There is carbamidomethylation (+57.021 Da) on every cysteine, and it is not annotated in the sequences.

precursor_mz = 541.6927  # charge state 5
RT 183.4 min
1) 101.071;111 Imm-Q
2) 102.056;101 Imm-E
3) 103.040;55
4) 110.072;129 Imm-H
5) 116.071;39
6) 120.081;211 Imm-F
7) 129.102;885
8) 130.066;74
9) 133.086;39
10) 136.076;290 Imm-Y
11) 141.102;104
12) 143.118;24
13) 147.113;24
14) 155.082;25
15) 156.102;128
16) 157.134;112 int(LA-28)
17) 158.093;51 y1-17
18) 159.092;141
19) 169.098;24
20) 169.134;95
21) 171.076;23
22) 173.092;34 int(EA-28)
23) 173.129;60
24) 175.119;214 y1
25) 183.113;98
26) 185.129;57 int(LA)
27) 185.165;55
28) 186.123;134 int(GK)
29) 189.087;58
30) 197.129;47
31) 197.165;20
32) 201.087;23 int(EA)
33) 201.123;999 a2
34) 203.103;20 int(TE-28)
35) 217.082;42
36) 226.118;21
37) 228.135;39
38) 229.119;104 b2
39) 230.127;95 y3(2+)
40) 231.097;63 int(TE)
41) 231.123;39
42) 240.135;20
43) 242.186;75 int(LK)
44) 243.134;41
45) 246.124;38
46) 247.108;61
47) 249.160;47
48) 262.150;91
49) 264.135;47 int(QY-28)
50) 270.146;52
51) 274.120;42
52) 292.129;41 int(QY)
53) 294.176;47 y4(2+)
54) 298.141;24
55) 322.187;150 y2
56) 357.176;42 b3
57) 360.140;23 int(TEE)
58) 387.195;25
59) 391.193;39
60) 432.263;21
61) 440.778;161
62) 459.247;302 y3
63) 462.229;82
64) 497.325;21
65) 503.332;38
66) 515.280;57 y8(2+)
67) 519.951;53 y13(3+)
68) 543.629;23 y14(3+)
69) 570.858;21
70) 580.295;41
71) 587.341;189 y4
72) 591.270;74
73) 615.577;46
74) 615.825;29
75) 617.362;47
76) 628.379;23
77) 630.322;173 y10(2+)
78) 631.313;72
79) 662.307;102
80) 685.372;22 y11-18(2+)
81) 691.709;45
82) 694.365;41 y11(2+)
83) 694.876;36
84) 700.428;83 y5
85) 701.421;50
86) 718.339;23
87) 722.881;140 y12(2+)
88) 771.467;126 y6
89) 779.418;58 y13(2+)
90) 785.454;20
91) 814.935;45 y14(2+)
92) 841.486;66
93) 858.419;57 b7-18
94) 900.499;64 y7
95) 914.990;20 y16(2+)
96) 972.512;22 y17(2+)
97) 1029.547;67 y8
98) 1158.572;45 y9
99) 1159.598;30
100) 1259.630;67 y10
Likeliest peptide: DIQYLKDSLALGKTEEEALKHFR
Estimated probability: 99%
Error: +1.5 ppm
Cleavages seen: 18 of 22
Organism: Homo sapiens

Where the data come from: Organism(s): Homo sapiens. Recorded for this sample: material: peripheral blood mononuclear cells; treatment: inflammatory stimulation; extract: cytoplasmic protein fraction; method: Q Exactive, shotgun LC-MS/MS. Protein cleavage by trypsin. Frag. method: HCD.